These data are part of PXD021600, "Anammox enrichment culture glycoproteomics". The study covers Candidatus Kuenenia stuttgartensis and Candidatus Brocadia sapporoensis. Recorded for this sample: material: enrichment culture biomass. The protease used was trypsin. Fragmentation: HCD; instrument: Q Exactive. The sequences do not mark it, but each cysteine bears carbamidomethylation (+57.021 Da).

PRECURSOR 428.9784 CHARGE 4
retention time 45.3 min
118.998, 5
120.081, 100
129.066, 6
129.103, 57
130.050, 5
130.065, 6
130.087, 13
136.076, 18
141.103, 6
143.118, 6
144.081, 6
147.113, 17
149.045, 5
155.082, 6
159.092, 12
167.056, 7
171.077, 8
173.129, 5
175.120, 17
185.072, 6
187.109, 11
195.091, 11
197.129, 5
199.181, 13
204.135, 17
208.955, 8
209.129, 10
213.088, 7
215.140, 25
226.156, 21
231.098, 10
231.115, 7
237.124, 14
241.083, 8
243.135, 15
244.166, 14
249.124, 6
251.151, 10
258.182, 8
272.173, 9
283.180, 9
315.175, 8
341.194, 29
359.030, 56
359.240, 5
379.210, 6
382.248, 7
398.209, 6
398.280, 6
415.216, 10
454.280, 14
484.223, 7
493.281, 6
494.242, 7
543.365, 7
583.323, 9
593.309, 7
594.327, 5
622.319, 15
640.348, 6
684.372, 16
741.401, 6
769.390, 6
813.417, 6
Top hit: IEEGPKVFETEIHGK, confident
Calculated monoisotopic mass: 1711.8781 Da
Precursor error: +3.7 ppm
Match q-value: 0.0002
Taxon: Kuenenia stuttgartiensis
Stretches of unproven order: I1-E2, E3-P5, K6-F8
Annotated peaks: 120.08 -> imm F; 129.10 -> y1-H2O; 130.09 -> y1-NH3; 147.11 -> y1; 187.11 -> y2-NH3; 204.14 -> y2; 215.14 -> a2; 243.14 -> b2; 283.18 -> internal GPK; 341.19 -> y3; 382.25 -> internal GPKV; 398.21 -> y7-H2O(2+); 454.28 -> y4; 583.32 -> y5; 594.33 -> y10(2+); 684.37 -> y6; 813.42 -> y7